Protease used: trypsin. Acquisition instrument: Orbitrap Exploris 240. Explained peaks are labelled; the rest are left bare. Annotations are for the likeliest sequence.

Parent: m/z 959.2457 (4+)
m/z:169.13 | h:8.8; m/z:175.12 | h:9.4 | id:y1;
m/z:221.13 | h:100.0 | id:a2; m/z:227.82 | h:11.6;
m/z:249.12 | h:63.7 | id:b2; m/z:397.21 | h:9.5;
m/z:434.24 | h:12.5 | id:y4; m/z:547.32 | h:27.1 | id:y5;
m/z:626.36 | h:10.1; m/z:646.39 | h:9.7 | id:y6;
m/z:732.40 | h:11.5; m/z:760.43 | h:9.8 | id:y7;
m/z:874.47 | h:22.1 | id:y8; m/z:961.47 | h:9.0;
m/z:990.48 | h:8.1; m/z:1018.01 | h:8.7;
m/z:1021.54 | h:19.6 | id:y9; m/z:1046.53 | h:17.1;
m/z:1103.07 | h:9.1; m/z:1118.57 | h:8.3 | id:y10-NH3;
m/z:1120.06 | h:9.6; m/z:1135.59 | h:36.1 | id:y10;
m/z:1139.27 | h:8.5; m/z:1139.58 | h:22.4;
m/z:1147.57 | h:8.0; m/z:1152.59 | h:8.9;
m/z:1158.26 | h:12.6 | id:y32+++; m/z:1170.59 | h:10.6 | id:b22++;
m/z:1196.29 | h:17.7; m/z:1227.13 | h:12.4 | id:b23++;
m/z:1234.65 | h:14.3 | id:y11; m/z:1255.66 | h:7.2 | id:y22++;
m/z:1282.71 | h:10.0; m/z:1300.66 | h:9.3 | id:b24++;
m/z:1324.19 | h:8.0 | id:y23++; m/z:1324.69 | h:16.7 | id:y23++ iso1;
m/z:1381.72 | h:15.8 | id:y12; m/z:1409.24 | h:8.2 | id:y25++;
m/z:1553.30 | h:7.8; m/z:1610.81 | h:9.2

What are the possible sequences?
TFLGPVDSEAGLHYLRPETAQGIFVNFNNVLTASR
Match confidence: secure